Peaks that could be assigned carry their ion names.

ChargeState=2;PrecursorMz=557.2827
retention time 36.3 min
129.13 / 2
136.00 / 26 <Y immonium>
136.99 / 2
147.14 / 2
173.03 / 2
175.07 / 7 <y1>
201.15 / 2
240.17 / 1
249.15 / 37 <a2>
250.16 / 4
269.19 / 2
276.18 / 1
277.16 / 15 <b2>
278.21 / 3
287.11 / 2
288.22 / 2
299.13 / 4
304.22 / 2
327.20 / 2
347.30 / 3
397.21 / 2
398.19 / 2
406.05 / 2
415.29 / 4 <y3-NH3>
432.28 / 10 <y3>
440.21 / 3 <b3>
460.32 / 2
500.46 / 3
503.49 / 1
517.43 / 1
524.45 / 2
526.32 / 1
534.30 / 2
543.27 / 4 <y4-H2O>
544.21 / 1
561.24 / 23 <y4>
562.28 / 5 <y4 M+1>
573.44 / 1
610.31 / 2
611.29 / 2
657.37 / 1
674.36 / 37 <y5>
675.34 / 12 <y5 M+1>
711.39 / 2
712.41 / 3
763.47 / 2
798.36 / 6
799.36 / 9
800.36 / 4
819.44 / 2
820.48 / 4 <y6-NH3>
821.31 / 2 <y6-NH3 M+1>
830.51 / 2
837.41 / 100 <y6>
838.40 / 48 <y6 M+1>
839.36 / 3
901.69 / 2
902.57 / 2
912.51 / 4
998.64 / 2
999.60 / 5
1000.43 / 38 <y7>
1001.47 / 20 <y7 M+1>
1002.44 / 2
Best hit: IYYLEQER
Confidence: secure
Modified residues: none | Formula: C51H76N12O16 | Monoisotopic mass: 1112.5502 Da | Error: +0.6 ppm | Share of listed intensity explained: 78% | Cleavages seen: 6 of 7 | Source protein: Pentatricopeptide repeat-containing protein At3g06430, chloroplastic (EMB2750, Q9SQU6) | Species: Arabidopsis thaliana

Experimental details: Origin (species): Arabidopsis thaliana. Sample conditions: treatment: CLE45 peptide; material: roots; dose: 20 nM; time: 3 h treatment; extract: anti-GFP immunoprecipitate, gel lane 15-250 kDa. Enzyme: trypsin. Tandem mass spectra were obtained on Orbitrap Fusion. The fragment scans are low resolution (about ±0.5 m/z).